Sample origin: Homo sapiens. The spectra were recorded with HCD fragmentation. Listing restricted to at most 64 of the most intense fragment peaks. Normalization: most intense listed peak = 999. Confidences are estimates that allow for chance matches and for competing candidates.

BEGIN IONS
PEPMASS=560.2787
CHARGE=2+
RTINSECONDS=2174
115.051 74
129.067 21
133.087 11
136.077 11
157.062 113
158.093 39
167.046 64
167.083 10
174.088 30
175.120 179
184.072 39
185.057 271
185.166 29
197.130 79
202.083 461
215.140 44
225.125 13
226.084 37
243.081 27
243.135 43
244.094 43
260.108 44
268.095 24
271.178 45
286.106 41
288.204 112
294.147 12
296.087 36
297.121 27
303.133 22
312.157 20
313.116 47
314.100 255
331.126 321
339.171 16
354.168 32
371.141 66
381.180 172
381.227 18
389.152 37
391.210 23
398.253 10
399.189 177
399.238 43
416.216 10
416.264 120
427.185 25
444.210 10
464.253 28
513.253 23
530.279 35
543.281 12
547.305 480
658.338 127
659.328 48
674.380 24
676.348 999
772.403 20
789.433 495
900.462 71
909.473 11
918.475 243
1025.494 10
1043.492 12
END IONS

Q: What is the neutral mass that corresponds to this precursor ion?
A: Multiplying (m/z − 1.00728) by 2 gives a neutral mass of 1118.543 Da.

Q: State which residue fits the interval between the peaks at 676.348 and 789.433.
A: With a residue mass of 113.084, leucine or isoleucine (L/I) matches the gap of 113.085.

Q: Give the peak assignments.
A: 676.348: y5 | 789.433: y6 | 547.305: y4 | 202.083: b2 | 331.126: b3 | 185.057: b2-NH3 | 314.100: b3-NH3 | 918.475: y7 | 175.120: y1 | 658.338: y5-H2O | 416.264: y3 | 288.204: y2 | 900.462: y7-H2O | 371.141: internal EMQ-H2O | 313.116: b3-H2O | 271.178: y2-NH3 | 260.108: internal MQ | 215.140: internal EI-CO | 243.135: internal EI | 399.238: y3-NH3 | 244.094: internal NE | 158.093: y1-NH3 | 184.072: b2-H2O | 226.084: internal NE-H2O | 389.152: internal EMQ | 530.279: y4-NH3 | 174.088: a2 | 427.185: b4-NH3 | 303.133: a3 | 772.403: y6-NH3 | 225.125: internal EI-H2O | 444.210: b4 | 416.216: a4 | 398.253: y3-H2O

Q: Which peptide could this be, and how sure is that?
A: {"SNEIEMQLR": 0.99}

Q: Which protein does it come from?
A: Centrosomal protein of 76 kDa (CEP76, Q8TAP6), residues 525 to 533.

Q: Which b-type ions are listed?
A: b2, b3 and b4.